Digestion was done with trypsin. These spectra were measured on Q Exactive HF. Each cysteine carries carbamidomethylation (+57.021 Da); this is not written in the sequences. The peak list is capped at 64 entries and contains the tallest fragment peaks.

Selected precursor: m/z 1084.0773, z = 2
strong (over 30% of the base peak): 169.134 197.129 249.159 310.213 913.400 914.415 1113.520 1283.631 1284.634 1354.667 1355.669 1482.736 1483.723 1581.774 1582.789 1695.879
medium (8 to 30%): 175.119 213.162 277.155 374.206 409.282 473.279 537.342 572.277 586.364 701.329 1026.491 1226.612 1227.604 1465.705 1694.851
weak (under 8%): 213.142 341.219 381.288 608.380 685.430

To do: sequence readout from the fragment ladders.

From precursor m/z 1084.0773 and charge 2+, the neutral mass comes to 2166.140 Da.

Here is the y series, read from the C-terminus and starting from water plus a proton (19.018):
y1 175.119: +156.101 = R
y 572.277: +397.158 = a stretch of undetermined residues
y 701.329: +129.052 = E
y 913.400: +212.071 = tentatively D + P, order unknown
y 1026.491: +113.091 = L/I
y 1113.520: +87.029 = S
y 1226.612: +113.092 = L/I
y 1283.631: +57.019 = G
y 1354.667: +71.036 = A
y 1482.736: +128.069 = Q
Whole peptide (MH+) minus the last y ion: 684.41 = a stretch of undetermined residues

b series from the N-terminal end, starting value H+ (1.007):
b2 277.155: +276.148 = tentatively L/I + Y, order unknown
b3 374.206: +97.051 = P
b4 473.279: +99.073 = V
b5 586.364: +113.085 = L/I
b6 685.430: +99.066 = V

Combined: <276.148>PVLVQAGLSL<212.071>E<397.158>R. These steps give only the mass of each gap. Mass does not tell L from I, so L stands for either.

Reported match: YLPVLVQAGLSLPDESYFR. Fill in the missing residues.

YL accounts for the 276.148 gap (calc. 276.147).
PD accounts for the 212.071 gap (calc. 212.080).
SYF accounts for the 397.158 gap (calc. 397.164).
Total: 2166.136 Da calculated, 2166.140 Da from the precursor.

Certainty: 99%
Peak annotations: y_1+ (175.12); y_4+ (572.28); y_5+ (701.33); y_7+ (913.40); y_8+ (1026.49); y_9+ (1113.52); y_10+ (1226.61); y_11+ (1283.63); y_12+ (1354.67); y_13+ (1482.74); y_14+ (1581.77); y_15+ (1694.85); b_2+ (277.16); b_3+ (374.21); b_4+ (473.28); b_5+ (586.36); b_6+ (685.43); y_13-NH3+ (1465.71); a_2+ (249.16); int PV-CO (169.13); int PV (197.13); int VL (213.16); int LPV (310.21); int LVQ (341.22); int PVLV (409.28); int PVLVQ (537.34); int PVLVQA (608.38); y_11+ isotope (1284.63); y_12+ isotope (1355.67); y_14+ isotope (1582.79)